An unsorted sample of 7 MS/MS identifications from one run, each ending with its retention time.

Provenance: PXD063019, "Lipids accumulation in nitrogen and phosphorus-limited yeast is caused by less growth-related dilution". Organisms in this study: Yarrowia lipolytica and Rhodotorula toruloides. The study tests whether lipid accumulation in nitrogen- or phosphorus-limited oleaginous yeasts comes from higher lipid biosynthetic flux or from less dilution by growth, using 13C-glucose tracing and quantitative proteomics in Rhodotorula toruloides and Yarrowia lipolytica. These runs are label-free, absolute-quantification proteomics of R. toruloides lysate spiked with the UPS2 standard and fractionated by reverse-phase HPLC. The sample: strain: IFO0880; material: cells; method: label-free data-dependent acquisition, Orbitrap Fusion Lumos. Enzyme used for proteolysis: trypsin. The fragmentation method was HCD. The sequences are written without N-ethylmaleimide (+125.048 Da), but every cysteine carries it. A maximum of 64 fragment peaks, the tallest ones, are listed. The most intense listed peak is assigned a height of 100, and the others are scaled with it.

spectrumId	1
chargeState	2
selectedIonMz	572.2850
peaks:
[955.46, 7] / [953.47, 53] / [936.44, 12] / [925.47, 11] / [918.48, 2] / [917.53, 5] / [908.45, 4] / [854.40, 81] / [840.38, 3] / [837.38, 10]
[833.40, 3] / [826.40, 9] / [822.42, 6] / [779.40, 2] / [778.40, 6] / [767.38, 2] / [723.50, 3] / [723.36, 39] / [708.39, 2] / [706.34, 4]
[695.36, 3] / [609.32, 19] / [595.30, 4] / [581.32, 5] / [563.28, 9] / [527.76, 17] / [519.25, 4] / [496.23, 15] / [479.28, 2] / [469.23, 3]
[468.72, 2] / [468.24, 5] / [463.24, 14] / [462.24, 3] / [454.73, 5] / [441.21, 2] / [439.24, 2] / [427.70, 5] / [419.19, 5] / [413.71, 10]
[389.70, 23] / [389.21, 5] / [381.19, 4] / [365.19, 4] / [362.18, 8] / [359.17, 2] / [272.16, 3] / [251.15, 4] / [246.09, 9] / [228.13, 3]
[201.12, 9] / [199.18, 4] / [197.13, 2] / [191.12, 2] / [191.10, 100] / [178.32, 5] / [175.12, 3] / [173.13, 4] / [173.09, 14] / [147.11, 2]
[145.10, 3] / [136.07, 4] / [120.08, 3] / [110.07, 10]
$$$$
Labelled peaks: y2 +TA 191.10 | b2 +MN 246.09 | b3 +L 359.17 | b4 +H 496.23 | b5 +L 609.32 | b6 +N 723.36 | b6++ 362.18 | b7 +M 854.40 | b7++ 427.70 | b8 +V 953.47 | b9++ +T 527.76 | y2-H2O 173.09 | y3-H2O 272.16 | y7-H2O 767.38 | b6-NH3 706.34 | b7-NH3 837.38 | b7-NH3++ 419.19 | b8-NH3 936.44 | b8-H2O++ 468.24 | b8-NH3++ 468.72 | b9-NH3++ 519.25 | a5 581.32 | a6 695.36 | a7 826.40 | a8 925.47 | precursor-H2O++ 563.28 | internal VT-CO 173.13 | internal VT 201.12 | internal NL 228.13 | internal LH 251.15 | internal NLH 365.19 | H immonium 110.07 | b8-NH3++ iso1 469.23
Sequence: MNLHLNMVTA (prob. 0.99)
Elution time: 64.0 minutes

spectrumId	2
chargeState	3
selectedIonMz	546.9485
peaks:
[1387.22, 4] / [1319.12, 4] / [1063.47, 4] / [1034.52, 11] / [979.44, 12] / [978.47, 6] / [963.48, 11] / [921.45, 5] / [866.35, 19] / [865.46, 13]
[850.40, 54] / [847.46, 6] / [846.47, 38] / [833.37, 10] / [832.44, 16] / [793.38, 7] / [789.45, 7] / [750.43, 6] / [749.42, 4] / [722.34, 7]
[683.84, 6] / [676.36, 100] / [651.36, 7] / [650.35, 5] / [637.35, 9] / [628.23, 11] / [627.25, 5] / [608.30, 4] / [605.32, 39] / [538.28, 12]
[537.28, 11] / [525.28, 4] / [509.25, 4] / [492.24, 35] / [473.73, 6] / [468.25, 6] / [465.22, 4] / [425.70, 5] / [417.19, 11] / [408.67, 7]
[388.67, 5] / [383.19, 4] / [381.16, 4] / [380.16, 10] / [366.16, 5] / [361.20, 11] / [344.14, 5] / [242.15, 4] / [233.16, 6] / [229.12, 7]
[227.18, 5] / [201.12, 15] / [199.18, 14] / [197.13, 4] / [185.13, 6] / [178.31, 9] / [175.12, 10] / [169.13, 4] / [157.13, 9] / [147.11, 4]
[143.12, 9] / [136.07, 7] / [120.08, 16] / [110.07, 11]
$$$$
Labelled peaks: y1 +R 175.12 | y2 +W 361.20 | y3 +M 492.24 | y4 +L 605.32 | y5 +A 676.36 | y6 +I 789.45 | y7 +G 846.47 | b3 +GWH 381.16 | b5 +LN 608.30 | b6 +N 722.34 | b7 +A 793.38 | b8 +G 850.40 | b8++ 425.70 | b9 +I 963.48 | b10 +A 1034.52 | b7-NH3++ 388.67 | b8-NH3 833.37 | b8-NH3++ 417.19 | b9-NH3++ 473.73 | b10-NH3++ 509.25 | internal IA-CO 157.13 | internal IA 185.13 | internal AGI 242.15 | H immonium 110.07
Sequence: GWHLNNAGIALMWR (prob. 0.99)
Elution time: 76.3 minutes

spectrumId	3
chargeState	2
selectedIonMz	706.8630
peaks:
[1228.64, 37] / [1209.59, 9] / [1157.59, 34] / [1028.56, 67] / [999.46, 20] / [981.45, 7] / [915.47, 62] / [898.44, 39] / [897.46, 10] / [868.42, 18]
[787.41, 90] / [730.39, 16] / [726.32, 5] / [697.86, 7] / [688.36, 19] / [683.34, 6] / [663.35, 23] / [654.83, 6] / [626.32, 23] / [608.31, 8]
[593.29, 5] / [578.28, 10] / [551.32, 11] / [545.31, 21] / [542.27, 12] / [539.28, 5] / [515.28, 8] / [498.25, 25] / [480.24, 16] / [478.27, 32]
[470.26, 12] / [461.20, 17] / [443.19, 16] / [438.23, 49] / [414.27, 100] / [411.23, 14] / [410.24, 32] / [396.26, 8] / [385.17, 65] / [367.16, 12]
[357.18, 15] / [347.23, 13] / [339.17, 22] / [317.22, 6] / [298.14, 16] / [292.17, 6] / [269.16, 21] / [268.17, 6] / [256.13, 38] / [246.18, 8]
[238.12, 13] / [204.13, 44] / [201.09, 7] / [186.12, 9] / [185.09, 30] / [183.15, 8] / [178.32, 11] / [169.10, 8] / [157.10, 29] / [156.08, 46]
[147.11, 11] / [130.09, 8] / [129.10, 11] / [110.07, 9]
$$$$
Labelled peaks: y1 +K 147.11 | y2 +G 204.13 | y3 +I 317.22 | y4 +P 414.27 | y5 +M 545.31 | y7 +GQ 730.39 | y8 +G 787.41 | y9 +Q 915.47 | y10 +L 1028.56 | y11 +E 1157.59 | y12 +A 1228.64 | y13++ +P 663.35 | b2 +SP 185.09 | b3 +A 256.13 | b4 +E 385.17 | b5 +L 498.25 | b6 +Q 626.32 | b7 +G 683.34 | b9 +GQ 868.42 | b10 +M 999.46 | b12 +PI 1209.59 | y1-H2O 129.10 | y1-NH3 130.09 | y2-H2O 186.12 | y4-H2O 396.26 | y9-NH3 898.44 | y13-NH3++ 654.83 | b3-H2O 238.12 | b4-H2O 367.16 | b5-H2O 480.24 | b6-H2O 608.31 | b10-H2O 981.45 | a2 157.10 | a4 357.18 | a5 470.26 | precursor-H2O++ 697.86 | internal PA 169.10 | internal AE 201.09 | internal PIG 268.17 | internal PAE 298.14 | internal PAEL 411.23 | internal PAELQ 539.28
Sequence: SPAELQGGQMPIGK (prob. 0.99)
Elution time: 44.6 minutes

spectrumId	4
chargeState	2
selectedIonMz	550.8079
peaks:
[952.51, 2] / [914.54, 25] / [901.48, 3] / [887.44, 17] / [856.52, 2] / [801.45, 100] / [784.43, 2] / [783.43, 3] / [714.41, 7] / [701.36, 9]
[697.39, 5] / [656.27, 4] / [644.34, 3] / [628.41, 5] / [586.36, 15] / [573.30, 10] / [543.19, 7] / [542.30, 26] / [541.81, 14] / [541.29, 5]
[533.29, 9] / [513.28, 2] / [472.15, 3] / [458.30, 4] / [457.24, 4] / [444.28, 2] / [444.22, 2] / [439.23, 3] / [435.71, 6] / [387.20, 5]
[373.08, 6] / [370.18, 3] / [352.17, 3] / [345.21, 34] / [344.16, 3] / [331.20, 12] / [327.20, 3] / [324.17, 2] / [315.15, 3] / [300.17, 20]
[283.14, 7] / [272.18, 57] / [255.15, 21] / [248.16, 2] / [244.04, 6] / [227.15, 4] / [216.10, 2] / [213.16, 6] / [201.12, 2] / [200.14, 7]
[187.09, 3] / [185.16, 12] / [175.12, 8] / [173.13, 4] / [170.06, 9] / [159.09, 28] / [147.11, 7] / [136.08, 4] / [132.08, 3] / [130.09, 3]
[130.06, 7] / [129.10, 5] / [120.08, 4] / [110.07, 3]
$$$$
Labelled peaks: y1 +K 147.11 | y2 +T 248.16 | y3 +P 345.21 | y4 +L 458.30 | y6 +GA 586.36 | y7 +Q 714.41 | y8 +S 801.45 | y9 +L 914.54 | b2 +WL 300.17 | b3 +S 387.20 | y1-H2O 129.10 | y1-NH3 130.09 | y3-H2O 327.20 | y7-NH3 697.39 | y8-H2O 783.43 | y8-NH3 784.43 | a2 272.18 | precursor-H2O++ 541.81 | precursor-NH3++ 542.30 | internal LS-CO 173.13 | internal LS 201.12 | internal SQ 216.10 | W immonium 159.09
Sequence: WLSQGALPTK (prob. 0.99)
Elution time: 48.2 minutes

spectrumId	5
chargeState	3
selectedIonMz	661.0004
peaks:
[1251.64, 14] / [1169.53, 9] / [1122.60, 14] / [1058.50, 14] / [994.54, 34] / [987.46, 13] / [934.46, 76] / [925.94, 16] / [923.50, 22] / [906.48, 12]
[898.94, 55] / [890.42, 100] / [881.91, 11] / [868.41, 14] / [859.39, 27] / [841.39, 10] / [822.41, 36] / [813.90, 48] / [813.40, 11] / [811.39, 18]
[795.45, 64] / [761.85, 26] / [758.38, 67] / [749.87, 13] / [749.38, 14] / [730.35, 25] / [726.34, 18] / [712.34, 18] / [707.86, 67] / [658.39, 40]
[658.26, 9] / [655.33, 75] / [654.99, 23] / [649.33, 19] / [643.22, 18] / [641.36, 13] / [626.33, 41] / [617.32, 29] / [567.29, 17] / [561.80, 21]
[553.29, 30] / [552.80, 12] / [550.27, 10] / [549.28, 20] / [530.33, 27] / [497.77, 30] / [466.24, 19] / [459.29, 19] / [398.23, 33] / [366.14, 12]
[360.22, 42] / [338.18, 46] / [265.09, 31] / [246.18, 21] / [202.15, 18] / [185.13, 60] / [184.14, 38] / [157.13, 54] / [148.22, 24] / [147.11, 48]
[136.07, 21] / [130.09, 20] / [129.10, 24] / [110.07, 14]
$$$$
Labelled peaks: y1 +K 147.11 | y2 +V 246.18 | y3 +N 360.22 | y4 +V 459.29 | y5 +A 530.33 | y6 +Q 658.39 | y7 +H 795.45 | y7++ 398.23 | y8 +Q 923.50 | y9 +A 994.54 | y9++ 497.77 | y10 +Q 1122.60 | y10++ 561.80 | y11 +E 1251.64 | y11++ 626.33 | y12++ +Y 707.86 | y13++ +T 758.38 | y14++ +Q 822.41 | y15++ +H[+15.9949] 898.94 | y16++ +A 934.46 | b2 +LA 185.13 | b3 +H[+15.9949] 338.18 | b4 +Q 466.24 | b5 +T 567.29 | b6 +Y 730.35 | b7 +E 859.39 | b8 +Q 987.46 | b12++ 726.34 | b13++ +A 761.85 | b14++ +V 811.39 | b15++ +N 868.41 | y1-H2O 129.10 | y1-NH3 130.09 | y6-NH3 641.36 | y8-NH3 906.48 | y10-NH3++ 553.29 | y11-H2O++ 617.32 | y13-H2O++ 749.38 | y13-NH3++ 749.87 | y14-H2O++ 813.40 | y14-NH3++ 813.90 | y15-NH3++ 890.42 | y16-NH3++ 925.94 | b5-H2O 549.28 | b6-H2O 712.34 | a2 157.13 | precursor-H2O+++ 654.99 | precursor-NH3+++ 655.33 | H immonium 110.07 | Y immonium 136.07
Sequence: LAH[+15.9949]QTYEQAQHQAVNVK (prob. 0.90)
Elution time: 31.2 minutes

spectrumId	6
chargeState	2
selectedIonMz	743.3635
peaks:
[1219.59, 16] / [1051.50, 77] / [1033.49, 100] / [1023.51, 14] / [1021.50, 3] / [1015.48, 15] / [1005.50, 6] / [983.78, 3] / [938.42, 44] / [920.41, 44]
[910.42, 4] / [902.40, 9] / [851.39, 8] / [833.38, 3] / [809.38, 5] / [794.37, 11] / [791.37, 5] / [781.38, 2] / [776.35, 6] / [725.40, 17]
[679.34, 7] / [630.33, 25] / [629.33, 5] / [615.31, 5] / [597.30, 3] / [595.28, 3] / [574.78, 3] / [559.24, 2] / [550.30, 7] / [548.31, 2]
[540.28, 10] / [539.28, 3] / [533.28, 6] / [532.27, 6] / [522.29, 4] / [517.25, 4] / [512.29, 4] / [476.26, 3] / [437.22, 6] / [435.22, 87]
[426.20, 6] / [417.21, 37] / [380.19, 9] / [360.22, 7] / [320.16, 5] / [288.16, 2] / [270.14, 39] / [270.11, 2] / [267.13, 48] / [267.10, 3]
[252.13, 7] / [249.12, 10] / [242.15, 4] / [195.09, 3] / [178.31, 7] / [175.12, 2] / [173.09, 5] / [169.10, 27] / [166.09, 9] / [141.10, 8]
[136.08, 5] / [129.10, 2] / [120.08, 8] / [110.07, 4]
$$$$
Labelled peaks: y1 +F 166.09 | y2 +T 267.13 | y4 +PA 435.22 | y5 +I 548.31 | b3 +ELH 380.19 | b4 +G 437.22 | b5 +L 550.30 | b6 +E 679.34 | b7 +D 794.37 | b8 +G 851.39 | b8++ 426.20 | b9 +S 938.42 | b10 +I 1051.50 | b11++ +P 574.78 | b12 +A 1219.59 | y2-H2O 249.12 | y3-H2O 320.16 | y4-H2O 417.21 | b7-H2O 776.35 | b8-H2O 833.38 | b9-H2O 920.41 | b10-H2O 1033.49 | b10-H2O++ 517.25 | a9 910.42 | a10 1023.51 | internal PA-CO 141.10 | internal PA 169.10 | internal AT 173.09 | internal HG 195.09 | internal PAT-H2O 252.13 | internal PAT 270.14 | H immonium 110.07 | F immonium 120.08
Sequence: ELHGLEDGSIPATF (prob. 0.99)
Elution time: 69.8 minutes

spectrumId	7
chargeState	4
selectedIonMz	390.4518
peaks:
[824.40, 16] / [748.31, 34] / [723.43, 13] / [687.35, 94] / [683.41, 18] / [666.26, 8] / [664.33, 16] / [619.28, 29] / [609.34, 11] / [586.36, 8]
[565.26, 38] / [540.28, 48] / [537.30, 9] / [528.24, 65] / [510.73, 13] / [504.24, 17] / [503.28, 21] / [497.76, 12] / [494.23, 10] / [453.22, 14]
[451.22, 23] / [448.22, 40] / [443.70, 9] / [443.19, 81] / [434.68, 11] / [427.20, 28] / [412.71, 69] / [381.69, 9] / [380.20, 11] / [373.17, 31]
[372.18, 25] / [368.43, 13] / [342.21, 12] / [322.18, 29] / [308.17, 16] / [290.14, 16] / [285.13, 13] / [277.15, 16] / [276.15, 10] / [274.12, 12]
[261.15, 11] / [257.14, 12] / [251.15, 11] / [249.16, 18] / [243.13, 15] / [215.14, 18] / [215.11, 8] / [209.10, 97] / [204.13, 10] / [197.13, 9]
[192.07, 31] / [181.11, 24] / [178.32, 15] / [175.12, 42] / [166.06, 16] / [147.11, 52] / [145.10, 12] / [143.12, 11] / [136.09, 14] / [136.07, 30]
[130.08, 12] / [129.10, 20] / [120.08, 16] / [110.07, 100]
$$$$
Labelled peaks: y1 +R 175.12 | y2 +D 290.14 | y3 +H 427.20 | y4 +L 540.28 | y5 +F 687.35 | y6 +H 824.40 | y6++ 412.71 | y7++ +A 448.22 | y8++ +V 497.76 | b2 +AH 209.10 | b3 +L 322.18 | b4 +E 451.22 | b5 +N 565.26 | b6 +V 664.33 | a2 181.11 | internal LE-CO 215.14 | internal LE 243.13 | internal HL 251.15 | internal HF-CO 257.14 | internal FL 261.15 | internal HF 285.13 | internal VAH 308.17 | internal HLEN 494.23 | H immonium 110.07 | F immonium 120.08
Sequence: AHLENVAHFLHDR (prob. 0.99)
Elution time: 48.6 minutes